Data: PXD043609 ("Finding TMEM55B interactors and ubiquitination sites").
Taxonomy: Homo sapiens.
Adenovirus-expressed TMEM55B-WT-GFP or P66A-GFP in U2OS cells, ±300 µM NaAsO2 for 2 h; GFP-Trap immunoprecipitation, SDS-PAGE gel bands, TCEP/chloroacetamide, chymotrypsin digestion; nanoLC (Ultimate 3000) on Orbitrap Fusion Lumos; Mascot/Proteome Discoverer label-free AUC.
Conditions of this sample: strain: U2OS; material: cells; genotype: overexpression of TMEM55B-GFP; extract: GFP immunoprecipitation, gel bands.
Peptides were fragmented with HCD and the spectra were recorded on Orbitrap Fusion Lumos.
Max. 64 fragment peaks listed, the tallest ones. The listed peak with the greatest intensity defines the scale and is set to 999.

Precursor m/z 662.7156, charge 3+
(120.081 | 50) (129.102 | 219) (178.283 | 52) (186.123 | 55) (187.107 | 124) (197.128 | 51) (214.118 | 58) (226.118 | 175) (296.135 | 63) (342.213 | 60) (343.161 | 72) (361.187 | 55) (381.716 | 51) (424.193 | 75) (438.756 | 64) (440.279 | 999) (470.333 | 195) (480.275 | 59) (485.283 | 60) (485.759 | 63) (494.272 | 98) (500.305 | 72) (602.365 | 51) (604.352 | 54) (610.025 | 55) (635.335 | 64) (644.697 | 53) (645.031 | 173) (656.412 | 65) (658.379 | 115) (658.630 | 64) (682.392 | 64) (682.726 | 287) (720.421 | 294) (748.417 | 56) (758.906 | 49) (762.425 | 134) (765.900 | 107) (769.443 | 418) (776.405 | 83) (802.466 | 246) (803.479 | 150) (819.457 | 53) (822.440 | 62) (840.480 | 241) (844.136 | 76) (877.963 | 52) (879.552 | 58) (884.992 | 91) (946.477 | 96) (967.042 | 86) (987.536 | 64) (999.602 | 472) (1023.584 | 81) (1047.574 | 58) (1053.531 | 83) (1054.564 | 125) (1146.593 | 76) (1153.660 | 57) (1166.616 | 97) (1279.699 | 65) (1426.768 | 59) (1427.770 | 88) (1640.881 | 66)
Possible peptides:
1) SAHQKPLPQPVFWPLLK (90%)
Theoretical neutral mass: 1985.1251 Da
Explained intensity: 26%
Backbone bonds with an ion: 8 of 16
Protein match: Pleckstrin homology domain-containing family M member 1 (PLEKHM1, Q9Y4G2)
Observed mass: 1985.125 Da
Annotation: imm. F (120.081), y1-H2O (129.102), b3 (296.135), b7²⁺ (381.716), b4 (424.193), y4 (470.333), b9-NH3²⁺ (485.759), b9²⁺ (494.272), y8²⁺ (500.305), y10-NH3²⁺ (604.352), y15³⁺ (610.025), y5 (656.412), b13²⁺ (758.906), b7 (762.425), y6 (803.479), b9 (987.536), y8 (999.602)